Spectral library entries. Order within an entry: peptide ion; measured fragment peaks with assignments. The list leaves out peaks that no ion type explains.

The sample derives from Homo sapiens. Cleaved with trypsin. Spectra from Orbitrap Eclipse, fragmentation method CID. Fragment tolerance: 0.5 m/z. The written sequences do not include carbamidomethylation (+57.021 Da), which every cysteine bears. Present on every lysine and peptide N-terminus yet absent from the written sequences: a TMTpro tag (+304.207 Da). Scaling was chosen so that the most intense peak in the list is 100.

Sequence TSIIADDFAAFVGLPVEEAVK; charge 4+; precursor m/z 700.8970
• [451.31 44] = y1
• [452.32 10] = y1 13C
• [538.50 17] = y7^2+
• [550.43 19] = y2
• [551.43 6] = y2 13C
• [595.10 45] = y8^2+
• [623.63 68] = y9^2+
• [655.57 41] = b10^2+
• [673.19 22] = y10^2+
• [729.13 53] = b11^2+
• [746.67 20] = y11^2+
• [778.68 100] = b12^2+
• [782.20 14] = y12^2+
• [807.19 56] = b13^2+
• [817.70 6] = y13^2+
• [863.78 19] = b14^2+
Reliability: 99%